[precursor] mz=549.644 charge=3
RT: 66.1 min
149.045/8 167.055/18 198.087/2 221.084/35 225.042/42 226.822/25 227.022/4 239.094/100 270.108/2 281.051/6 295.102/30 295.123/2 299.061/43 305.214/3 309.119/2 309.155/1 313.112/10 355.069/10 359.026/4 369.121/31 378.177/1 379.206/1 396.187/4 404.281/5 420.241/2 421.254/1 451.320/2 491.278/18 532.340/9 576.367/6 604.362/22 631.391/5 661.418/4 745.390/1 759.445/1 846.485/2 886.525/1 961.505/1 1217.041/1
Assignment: [+304.2071]-VQPGDSGAPLFVR - 0.90
PTMs: a TMTpro tag on the N-terminus | Calculated monoisotopic mass: 1645.9112 Da | Protein match: Peptidase S1 domain-containing protein (Bd3220, Q6MIE1) | Residues: 223-235 | Precursor neutral mass: 1645.910 Da
Peak identities: y3 at 421.254; y5 at 631.391; y7 at 759.445; y8 at 846.485; y9 at 961.505; b1 at 404.281; b2 at 532.340; intact tag at 305.214

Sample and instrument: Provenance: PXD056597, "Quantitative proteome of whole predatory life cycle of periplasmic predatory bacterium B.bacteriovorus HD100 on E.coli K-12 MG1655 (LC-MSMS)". The material is from Bdellovibrio bacteriovorus HD100. Sample conditions: strain: HD100 and K-12 MG1655; material: cell pellet; genotype: wild type; medium: Ca/HEPES buffer. Digest: trypsin. Measured on Orbitrap Fusion Lumos.